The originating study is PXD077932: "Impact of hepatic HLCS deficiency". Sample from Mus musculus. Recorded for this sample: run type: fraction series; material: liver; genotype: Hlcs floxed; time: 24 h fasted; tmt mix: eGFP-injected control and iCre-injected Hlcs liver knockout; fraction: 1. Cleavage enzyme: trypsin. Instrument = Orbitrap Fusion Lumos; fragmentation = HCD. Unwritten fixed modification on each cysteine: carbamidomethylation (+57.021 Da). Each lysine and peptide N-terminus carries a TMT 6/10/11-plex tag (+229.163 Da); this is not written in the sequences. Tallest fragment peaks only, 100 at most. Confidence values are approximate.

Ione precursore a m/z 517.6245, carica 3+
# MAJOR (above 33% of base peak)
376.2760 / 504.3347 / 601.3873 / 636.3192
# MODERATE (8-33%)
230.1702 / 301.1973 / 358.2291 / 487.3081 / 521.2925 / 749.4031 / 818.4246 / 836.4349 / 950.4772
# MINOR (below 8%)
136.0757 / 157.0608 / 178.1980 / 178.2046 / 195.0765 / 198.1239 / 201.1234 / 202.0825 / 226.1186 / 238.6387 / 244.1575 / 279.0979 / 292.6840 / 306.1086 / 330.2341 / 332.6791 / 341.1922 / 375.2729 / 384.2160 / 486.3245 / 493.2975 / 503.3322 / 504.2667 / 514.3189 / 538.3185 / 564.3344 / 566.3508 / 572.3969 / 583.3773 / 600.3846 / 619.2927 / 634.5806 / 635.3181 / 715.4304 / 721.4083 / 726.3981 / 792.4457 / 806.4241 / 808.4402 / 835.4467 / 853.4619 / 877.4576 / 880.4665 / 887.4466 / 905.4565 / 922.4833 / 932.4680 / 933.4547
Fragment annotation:
376.2760	y1
504.3347	y2
601.3873	y3
301.1973	y3 2+
715.4304	y4
358.2291	b1
521.2925	b2
636.3192	b3
749.4031	b4
836.4349	b5
950.4772	b6
486.3245	y2-H2O
487.3081	y2-NH3
244.1575	y2-NH3 2+
583.3773	y3-H2O
292.6840	y3-NH3 2+
504.2667	b2-NH3
619.2927	b3-NH3
818.4246	b5-H2O
932.4680	b6-H2O
933.4547	b6-NH3
330.2341	a1
493.2975	a2
721.4083	a4
808.4402	a5
922.4833	a6
198.1239	int. PQ-CO
201.1234	int. IS
202.0825	int. SN
226.1186	int. PQ
279.0979	int. YD
136.0757	immonium Y
230.1702	tag ion
Top candidate: QYDISNPQK (0.99)
Calculated mass: 1549.8506 Da
Error: +0.7 ppm
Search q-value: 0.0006
Neutral mass: 1549.852 Da